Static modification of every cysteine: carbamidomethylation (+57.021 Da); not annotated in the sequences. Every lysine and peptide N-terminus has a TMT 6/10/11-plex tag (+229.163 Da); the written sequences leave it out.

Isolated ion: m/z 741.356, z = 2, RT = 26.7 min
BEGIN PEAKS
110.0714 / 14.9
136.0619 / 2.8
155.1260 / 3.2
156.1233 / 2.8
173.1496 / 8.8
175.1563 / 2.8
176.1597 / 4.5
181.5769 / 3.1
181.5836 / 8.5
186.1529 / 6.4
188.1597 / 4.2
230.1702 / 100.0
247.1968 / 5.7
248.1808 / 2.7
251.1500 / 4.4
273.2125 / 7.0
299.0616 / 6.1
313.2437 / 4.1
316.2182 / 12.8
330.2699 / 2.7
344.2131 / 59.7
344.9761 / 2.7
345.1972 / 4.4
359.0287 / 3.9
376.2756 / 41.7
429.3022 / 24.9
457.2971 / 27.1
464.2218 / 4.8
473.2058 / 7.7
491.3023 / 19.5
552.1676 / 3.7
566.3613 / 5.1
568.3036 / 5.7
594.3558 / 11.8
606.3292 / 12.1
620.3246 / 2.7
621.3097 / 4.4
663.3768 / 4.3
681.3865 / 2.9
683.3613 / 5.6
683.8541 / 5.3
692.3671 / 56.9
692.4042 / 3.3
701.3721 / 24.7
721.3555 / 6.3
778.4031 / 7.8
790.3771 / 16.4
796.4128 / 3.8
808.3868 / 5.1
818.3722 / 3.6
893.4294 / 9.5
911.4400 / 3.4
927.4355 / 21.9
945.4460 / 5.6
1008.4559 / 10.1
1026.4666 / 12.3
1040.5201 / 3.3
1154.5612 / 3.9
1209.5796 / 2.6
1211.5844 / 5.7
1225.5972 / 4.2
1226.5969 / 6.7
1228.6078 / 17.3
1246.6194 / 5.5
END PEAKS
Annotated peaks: y1+ +K 376.2756; y2+ +D 491.3023; y3+ +D 606.3292; y4+ +D 721.3555; b1+ +N 344.2131; b2+ +I 457.2971; b3+ +H 594.3558; y5-H3PO4+ 790.3771; y6-H3PO4+ 927.4355; y6-H3PO4++ 464.2218; y7-H3PO4+ 1040.5201; b4-H3PO4+ 663.3768; b5-H3PO4+ 778.4031; b6-H3PO4+ 893.4294; b7-H3PO4+ 1008.4559; a1+ 316.2182; a2+ 429.3022; a3+ 566.3613; parent-H3PO4++ 692.3671; IH internal 251.1500; H immonium 110.0714; tag ion 230.1702
Candidate: NIHS[+79.9663]DDDK
Certainty: very strong
Mods: phosphorylation on S4; Molecular formula: C53[13C]8H99N14[15N]2O24P; Calculated mass: 1480.6965 Da; Bond coverage: 7 of 7; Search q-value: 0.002; Source protein: DNA polymerase (PF3D7_0411900, Q9U0H1); Residues: 1160-1167; Protein's organism: Plasmodium falciparum; Neutral mass: 1480.697 Da; Order taken from the database: none

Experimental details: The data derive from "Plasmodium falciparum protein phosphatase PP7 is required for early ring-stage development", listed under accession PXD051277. In terms of species, the sample is from Plasmodium falciparum 3D7. The proteins had been digested by trypsin. Acquisition details: instrument Orbitrap Eclipse, fragmentation HCD.